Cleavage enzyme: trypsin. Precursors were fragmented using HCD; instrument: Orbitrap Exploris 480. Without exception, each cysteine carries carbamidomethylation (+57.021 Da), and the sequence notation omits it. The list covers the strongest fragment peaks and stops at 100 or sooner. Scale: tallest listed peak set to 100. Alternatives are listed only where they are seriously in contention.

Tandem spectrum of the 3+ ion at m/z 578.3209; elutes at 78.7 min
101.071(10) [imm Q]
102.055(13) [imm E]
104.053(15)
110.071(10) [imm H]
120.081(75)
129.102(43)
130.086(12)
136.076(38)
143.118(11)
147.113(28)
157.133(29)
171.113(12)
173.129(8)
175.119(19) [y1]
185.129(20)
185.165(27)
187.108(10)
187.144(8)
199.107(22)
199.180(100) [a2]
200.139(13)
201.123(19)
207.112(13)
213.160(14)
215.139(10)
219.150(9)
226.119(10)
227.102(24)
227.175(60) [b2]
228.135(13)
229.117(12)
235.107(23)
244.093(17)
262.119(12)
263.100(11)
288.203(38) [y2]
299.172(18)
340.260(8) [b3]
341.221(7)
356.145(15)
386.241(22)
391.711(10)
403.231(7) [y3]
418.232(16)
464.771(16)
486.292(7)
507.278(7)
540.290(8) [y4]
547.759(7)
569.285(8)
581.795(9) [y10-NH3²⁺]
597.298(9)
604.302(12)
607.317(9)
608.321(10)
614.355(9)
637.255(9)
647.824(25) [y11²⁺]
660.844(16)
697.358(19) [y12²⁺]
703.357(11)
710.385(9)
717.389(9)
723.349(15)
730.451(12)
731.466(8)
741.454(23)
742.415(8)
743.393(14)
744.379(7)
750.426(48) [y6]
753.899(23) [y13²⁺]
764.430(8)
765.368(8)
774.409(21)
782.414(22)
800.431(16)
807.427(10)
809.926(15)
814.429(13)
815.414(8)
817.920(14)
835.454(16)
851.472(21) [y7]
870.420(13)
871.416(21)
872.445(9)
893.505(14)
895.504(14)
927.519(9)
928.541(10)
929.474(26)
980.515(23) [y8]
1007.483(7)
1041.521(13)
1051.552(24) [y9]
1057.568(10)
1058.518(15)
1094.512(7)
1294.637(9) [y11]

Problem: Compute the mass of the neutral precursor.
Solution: Multiplying (m/z − 1.00728) by 3 gives a neutral mass of 1731.941 Da.

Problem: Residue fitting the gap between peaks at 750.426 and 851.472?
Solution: gap=101.046; residue=threonine (T); residue mass=101.048

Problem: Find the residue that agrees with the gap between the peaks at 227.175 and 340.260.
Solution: The observed gap, 113.085, agrees with the residue mass of leucine or isoleucine (L/I), 113.084.

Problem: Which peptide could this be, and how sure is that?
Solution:
- LILVDQAETPLHDIR (confidence 90%)